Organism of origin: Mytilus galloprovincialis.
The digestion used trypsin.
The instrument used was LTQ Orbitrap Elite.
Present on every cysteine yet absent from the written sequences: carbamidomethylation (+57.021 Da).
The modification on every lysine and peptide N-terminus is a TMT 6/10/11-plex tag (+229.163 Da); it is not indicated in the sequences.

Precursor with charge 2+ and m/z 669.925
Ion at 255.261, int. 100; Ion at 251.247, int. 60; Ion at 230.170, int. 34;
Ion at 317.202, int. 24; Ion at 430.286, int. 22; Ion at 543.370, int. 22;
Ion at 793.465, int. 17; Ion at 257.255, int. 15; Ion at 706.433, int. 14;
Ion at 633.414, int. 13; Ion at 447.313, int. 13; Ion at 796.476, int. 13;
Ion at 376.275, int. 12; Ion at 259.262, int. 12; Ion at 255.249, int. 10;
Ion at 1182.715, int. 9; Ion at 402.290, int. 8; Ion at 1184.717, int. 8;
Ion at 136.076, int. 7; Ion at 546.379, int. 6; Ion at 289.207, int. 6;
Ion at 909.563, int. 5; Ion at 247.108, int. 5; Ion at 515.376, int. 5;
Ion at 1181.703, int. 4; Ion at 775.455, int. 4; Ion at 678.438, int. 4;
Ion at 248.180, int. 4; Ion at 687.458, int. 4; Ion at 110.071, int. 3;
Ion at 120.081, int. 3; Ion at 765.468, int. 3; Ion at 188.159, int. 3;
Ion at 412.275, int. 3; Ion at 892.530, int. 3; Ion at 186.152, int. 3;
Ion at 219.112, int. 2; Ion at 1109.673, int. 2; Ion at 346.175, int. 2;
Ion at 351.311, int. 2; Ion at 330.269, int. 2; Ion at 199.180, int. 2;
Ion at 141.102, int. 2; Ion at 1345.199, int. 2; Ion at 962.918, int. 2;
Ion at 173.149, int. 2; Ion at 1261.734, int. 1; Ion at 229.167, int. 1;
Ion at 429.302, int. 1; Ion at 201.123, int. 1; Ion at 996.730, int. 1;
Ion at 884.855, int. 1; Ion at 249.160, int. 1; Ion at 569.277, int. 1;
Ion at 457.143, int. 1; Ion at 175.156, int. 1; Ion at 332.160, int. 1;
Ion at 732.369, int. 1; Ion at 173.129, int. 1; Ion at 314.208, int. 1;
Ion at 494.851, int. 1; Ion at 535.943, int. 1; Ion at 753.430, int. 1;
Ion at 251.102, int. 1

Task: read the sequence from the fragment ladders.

At charge 2+, a precursor m/z of 669.925 gives a neutral mass of 1337.835 Da.

Beginning at water plus a proton (19.018), read the y ions from the C-terminus:
y1 376.275: +357.257 = K(+229.16)
y2 447.313: +71.038 = A
y3 546.379: +99.066 = V
y4 633.414: +87.035 = S
y5 796.476: +163.062 = Y
y6 909.563: +113.087 = L/I
Difference between MH+ and the last y ion: 429.28 = tentatively L/I + S, or T + V, after taking off the terminal +229.16, order unknown

We read the b series from the N-terminus, starting from a proton (1.007):
b1 317.202: +316.195 = S with the terminal +229.16
b2 430.286: +113.084 = L/I
b3 543.370: +113.084 = L/I
b4 706.433: +163.063 = Y
b5 793.465: +87.032 = S
b6 892.530: +99.065 = V
Subtracting water and the last b ion from MH+: 428.30 = tentatively A + K(+229.16), order unknown

Spectrum assigned to SLLYSVAK (calc. 1337.832 Da). The steps do not tell L from I, so the letters chosen there are not shown by the ladders.

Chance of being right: 0.99
Fragment annotation:
136.076,imm Y
230.170,cleaved tag
289.207,a1
317.202,b1
376.275,y1
402.290,a2
412.275,b2-H2O
429.302,y2-H2O
430.286,b2
447.313,y2
515.376,a3
543.370,b3
546.379,y3
633.414,y4
678.438,a4
706.433,b4
765.468,a5
775.455,b5-H2O
793.465,b5
796.476,y5
892.530,b6
909.563,y6